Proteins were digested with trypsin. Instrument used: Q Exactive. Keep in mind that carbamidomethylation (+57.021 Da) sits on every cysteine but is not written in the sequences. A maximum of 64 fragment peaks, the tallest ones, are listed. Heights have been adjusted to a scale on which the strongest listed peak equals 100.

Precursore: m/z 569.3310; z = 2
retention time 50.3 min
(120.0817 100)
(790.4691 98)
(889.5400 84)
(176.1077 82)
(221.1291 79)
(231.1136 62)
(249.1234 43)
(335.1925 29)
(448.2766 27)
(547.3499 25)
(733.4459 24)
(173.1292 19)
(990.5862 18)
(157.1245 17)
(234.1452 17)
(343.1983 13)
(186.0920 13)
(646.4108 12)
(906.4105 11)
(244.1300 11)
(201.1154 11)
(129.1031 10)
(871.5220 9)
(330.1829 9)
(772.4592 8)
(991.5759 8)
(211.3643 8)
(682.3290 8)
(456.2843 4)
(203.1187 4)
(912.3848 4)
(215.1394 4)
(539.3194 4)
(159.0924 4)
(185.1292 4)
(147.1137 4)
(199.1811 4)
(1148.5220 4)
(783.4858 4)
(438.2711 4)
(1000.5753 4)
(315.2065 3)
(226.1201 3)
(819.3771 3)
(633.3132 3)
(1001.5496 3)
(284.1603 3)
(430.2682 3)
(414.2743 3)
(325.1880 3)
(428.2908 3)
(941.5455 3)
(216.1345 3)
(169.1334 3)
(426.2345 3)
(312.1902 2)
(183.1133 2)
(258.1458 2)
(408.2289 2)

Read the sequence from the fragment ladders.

Converting the precursor at m/z 569.3310 (2+) to neutral mass gives 1136.647 Da.

y series, reading in from the C-terminus, initial value water plus a proton (19.018):
y1 147.1137: +128.0959 = K
y2 234.1452: +87.0315 = S
y3 335.1925: +101.0473 = T
y4 448.2766: +113.0841 = L/I
y5 547.3499: +99.0733 = V
y6 646.4108: +99.0609 = V
y7 733.4459: +87.0351 = S
y8 790.4691: +57.0232 = G
y9 889.5400: +99.0709 = V
y10 990.5862: +101.0462 = T
From the final y ion to the full peptide (MH+): 147.07 = F

The peptide assignment is FTVGSVVLTSK, for which the calculated mass is 1136.644 Da. Note that the steps do not separate L from I.

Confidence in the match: 99%
Matched peaks: 120.0817: imm(F), 790.4691: y8, 889.5400: y9, 221.1291: a2, 231.1136: b2-18, 249.1234: b2, 335.1925: y3, 448.2766: y4, 547.3499: y5, 733.4459: y7, 990.5862: y10, 234.1452: y2, 343.1983: VGSV internal, 646.4108: y6, 244.1300: VGS internal, 129.1031: y1-18, 871.5220: y9-18, 330.1829: b3-18, 772.4592: y8-18, 215.1394: LT internal, 147.1137: y1, 226.1201: VGS-18 internal, 430.2682: y4-18, 216.1345: y2-18, 258.1458: TVG internal